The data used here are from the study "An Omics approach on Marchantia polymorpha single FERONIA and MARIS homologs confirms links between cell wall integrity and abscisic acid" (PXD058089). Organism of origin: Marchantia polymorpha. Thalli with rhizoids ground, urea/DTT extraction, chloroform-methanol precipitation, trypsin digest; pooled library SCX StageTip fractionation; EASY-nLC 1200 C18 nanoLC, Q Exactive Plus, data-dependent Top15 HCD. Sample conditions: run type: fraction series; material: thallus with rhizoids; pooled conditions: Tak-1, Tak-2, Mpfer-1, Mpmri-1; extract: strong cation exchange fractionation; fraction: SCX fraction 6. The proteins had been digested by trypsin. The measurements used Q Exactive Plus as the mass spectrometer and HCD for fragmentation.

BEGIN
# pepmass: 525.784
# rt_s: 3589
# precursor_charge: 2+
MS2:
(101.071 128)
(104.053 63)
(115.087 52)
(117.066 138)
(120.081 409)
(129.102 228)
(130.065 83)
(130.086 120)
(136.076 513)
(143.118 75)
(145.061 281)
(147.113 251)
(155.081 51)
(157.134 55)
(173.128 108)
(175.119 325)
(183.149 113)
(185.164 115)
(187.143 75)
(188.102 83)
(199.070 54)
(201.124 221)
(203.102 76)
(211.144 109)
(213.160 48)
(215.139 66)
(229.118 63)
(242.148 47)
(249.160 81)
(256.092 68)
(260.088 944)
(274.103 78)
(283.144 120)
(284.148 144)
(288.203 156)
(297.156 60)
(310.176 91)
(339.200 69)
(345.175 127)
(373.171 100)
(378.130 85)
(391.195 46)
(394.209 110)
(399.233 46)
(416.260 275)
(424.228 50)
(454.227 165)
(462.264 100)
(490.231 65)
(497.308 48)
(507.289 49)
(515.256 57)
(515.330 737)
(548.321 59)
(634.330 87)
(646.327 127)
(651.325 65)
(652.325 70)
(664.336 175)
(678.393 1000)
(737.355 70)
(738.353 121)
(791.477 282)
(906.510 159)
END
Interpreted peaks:
| m/z | ion |
|---|---|
| 101.071 | imm(Q) |
| 117.066 | a2 |
| 136.076 | imm(Y) |
| 145.061 | b2 |
| 175.119 | y1 |
| 201.124 | internal DL-CO |
| 229.118 | internal DL |
| 242.148 | internal QL |
| 260.088 | b3 |
| 288.203 | y2 |
| 345.175 | a4 |
| 373.171 | b4 |
| 391.195 | internal YVQ |
| 399.233 | y3-NH3 |
| 416.260 | y3 |
| 515.330 | y4 |
| 678.393 | y5 |
| 791.477 | y6 |
| 906.510 | y7 |
Match: SGDLYVQLR
How sure: near certain
PTMs: none; Backbone bonds with an ion: 7 of 8; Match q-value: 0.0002; Observed mass: 1049.553 Da